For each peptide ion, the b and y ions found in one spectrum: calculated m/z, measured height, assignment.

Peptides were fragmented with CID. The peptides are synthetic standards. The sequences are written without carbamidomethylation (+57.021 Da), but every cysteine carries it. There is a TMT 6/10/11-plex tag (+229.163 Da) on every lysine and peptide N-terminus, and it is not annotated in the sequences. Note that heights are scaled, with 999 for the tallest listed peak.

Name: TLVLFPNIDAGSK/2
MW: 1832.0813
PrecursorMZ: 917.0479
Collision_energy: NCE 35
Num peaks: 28
331.218 50 b1
376.276 110 y1
444.302 220 b2
463.308 20 y2
515.790 70 y8 2+
520.329 50 y3
543.370 370 b3
589.324 20 y9 2+
591.366 410 y4
645.866 10 y10 2+
656.454 569 b4
706.393 110 y5
751.943 10 y12 2+
803.523 719 b5
819.477 50 y6
900.576 30 b6
933.520 30 y7
1014.619 60 b7
1030.573 999 y8
1127.703 50 b8
1177.641 500 y9
1242.729 260 b9
1290.725 310 y10
1313.767 30 b10
1370.788 10 b11
1389.794 110 y11
1457.820 50 b12
1502.878 50 y12

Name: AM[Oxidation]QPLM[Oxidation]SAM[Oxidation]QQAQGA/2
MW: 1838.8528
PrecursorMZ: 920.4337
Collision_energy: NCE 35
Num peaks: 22
275.135 53 y3
301.207 53 b1
346.172 105 y4
448.243 131 b2
474.231 105 y5
576.301 868 b3
602.289 131 y6
749.325 368 y7
786.438 684 b5
820.362 131 y8
907.394 184 y9
933.474 999 b6
1020.506 289 b7
1054.429 263 y10
1091.543 999 b8
1238.578 710 b9
1264.566 447 y12
1366.637 526 b10
1392.625 53 y13
1494.695 473 b11
1539.660 26 y14
1565.732 447 b12

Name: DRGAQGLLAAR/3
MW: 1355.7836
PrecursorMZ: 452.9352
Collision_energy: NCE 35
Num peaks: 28
175.119 220 y1
215.642 10 y4 2+
246.156 40 y2
251.153 100 b2 2+
272.184 30 y5 2+
279.664 20 b3 2+
300.695 40 y6 2+
315.182 40 b4 2+
317.193 210 y3
345.197 100 b1
379.211 90 b5 2+
407.722 160 b6 2+
430.277 390 y4
464.264 380 b7 2+
506.804 210 y10 2+
520.806 869 b8 2+
543.361 130 y5
556.325 789 b9 2+
558.320 20 b3
591.843 699 b10 2+
600.383 999 y6
629.357 40 b4
728.441 40 y7
799.478 30 y8
814.437 20 b6
856.500 60 y9
927.521 30 b7
1040.605 10 b8

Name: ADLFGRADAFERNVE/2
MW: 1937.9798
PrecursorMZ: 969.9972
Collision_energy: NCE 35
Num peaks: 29
301.207 20 b1
416.234 170 b2
517.273 140 y4
529.318 40 b3
538.290 50 b8 2+
573.809 20 b9 2+
646.315 20 y5
647.343 10 b10 2+
676.387 30 b4
705.842 10 y12 2+
711.864 40 b11 2+
733.408 30 b5
762.384 829 y13 2+
789.915 160 b12 2+
793.384 30 y6
819.897 70 y14 2+
846.936 160 b13 2+
864.421 999 y7
889.509 70 b6
896.471 270 b14 2+
960.546 110 b7
979.448 50 y8
1050.485 70 y9
1075.573 909 b8
1146.610 30 b9
1263.608 10 y11
1293.679 30 b10
1422.721 140 b11
1523.760 60 y13

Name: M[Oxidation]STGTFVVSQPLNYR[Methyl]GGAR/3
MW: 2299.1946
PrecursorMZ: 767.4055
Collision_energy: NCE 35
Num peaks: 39
246.156 20 y2
265.662 20 y5 2+
303.178 30 y3
347.193 30 y6 2+
360.199 190 y4
377.206 110 b1
404.215 70 y7 2+
460.757 30 y8 2+
464.238 50 b2
509.283 190 y9 2+
530.316 40 y5
565.285 130 b3
573.312 110 y10 2+
616.828 140 y11 2+
622.307 40 b4
666.363 110 y12 2+
693.379 50 y6
715.897 180 y13 2+
723.354 230 b5
789.431 250 y14 2+
807.422 140 y7
839.955 100 y15 2+
868.466 539 y16 2+
870.423 460 b6
918.989 729 y17 2+
920.506 190 y8
962.505 999 y18 2+
969.491 579 b7
971.009 280 b15 2+
999.519 80 b16 2+
1017.559 280 y9
1028.030 80 b17 2+
1063.549 699 b18 2+
1068.560 180 b8
1155.592 50 b9
1232.649 40 y11
1283.650 100 b10
1331.718 30 y12
1430.786 20 y13

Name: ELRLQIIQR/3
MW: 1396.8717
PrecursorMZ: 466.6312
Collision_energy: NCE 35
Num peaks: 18
175.119 140 y1
303.178 60 y2
314.703 120 b3 2+
359.213 290 b1
371.245 20 b4 2+
416.262 200 y3
435.274 170 b5 2+
472.297 60 b2
491.816 180 b6 2+
520.340 999 y8 2+
529.346 210 y4
548.358 480 b7 2+
612.387 759 b8 2+
657.404 80 y5
741.482 10 b4
770.488 90 y6
982.625 10 b6
1095.709 20 b7

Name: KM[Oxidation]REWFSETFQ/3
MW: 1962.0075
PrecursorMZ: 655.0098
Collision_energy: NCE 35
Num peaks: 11
294.145 109 y2
510.307 43 b4 2+
524.235 152 y4
603.347 43 b5 2+
611.267 43 y5
676.881 65 b6 2+
688.801 43 y10 2+
720.397 43 b7 2+
784.918 239 b8 2+
835.442 890 b9 2+
908.976 999 b10 2+

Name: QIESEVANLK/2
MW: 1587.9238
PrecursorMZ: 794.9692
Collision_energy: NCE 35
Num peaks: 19
358.229 819 b1
376.276 699 y1
471.313 629 b2
489.360 430 y2
559.816 20 y8 2+
600.355 909 b3
603.403 569 y3
674.440 839 y4
687.387 300 b4
773.508 699 y5
816.430 829 b5
902.551 270 y6
915.498 739 b6
986.536 490 b7
989.583 999 y7
1100.578 629 b8
1118.625 909 y8
1213.663 529 b9
1231.710 849 y9

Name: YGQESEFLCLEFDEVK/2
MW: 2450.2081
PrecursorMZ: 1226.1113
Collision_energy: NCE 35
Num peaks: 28
376.276 300 y1
393.234 90 b1
450.255 70 b2
475.344 280 y2
578.314 210 b3
604.387 999 y3
707.356 420 b4
719.414 220 y4
794.388 240 b5
866.482 669 y5
923.431 689 b6
995.525 450 y6
1029.998 10 y15 2+
1070.499 689 b7
1108.609 370 y7
1183.583 909 b8
1268.639 609 y8
1343.614 390 b9
1381.724 400 y9
1456.698 270 b10
1528.792 490 y10
1585.741 500 b11
1657.834 100 y11
1732.809 150 b12
1744.866 330 y12
1847.836 819 b13
1873.909 90 y13
1976.879 210 b14